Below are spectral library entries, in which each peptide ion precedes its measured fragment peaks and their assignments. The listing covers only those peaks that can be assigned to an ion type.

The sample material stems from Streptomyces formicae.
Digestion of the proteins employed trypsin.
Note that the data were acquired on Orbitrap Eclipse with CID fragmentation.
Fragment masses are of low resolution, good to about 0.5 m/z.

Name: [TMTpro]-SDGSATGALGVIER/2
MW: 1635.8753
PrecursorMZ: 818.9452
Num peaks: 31
392.28 9 b1
507.24 50 b2
508.27 4 b2+i
564.27 3 b3
573.28 7 y5
651.37 9 b4
686.36 5 y6
722.33 12 b5
805.40 4 b6-18
809.86 42 precursor-18^2
814.42 3 y8
823.35 2 b6
880.37 4 b7
915.50 10 y9
951.43 15 b8
969.55 5 y10-17
986.47 9 y10
1064.47 15 b9
1073.57 6 y11
1112.61 3 y12-18
1121.59 5 b10
1122.56 3 b10+i
1130.61 100 y12
1131.49 20 y12+i
1220.62 19 b11
1221.55 2 b11+i
1227.70 3 y13-18
1245.53 14 y13
1333.74 9 b12
1462.73 34 b13
1463.70 8 b13+i
Match confidence: 99%